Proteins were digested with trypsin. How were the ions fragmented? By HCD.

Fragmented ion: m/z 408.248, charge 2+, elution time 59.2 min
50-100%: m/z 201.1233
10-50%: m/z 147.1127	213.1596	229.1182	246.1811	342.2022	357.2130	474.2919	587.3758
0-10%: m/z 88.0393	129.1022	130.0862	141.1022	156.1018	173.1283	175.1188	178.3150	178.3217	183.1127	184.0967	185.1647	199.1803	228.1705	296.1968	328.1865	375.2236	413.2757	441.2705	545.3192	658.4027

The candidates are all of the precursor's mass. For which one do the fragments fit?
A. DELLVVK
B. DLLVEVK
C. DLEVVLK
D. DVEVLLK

The peptide is DLLVEVK (B). Matched ions (b and y): 2 for A, 8 for B, 3 for C and 1 for D.

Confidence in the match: highly likely
Peak assignments: 88.04 = a1, 129.10 = y1-H2O, 130.09 = y1-NH3, 147.11 = y1, 185.16 = internal LV-CO, 201.12 = a2, 213.16 = internal LV, 228.17 = y2-H2O, 229.12 = b2, 246.18 = y2, 328.19 = internal VEV, 342.20 = b3, 357.21 = y3-H2O, 375.22 = y3, 413.28 = a4, 441.27 = b4, 474.29 = y4, 587.38 = y5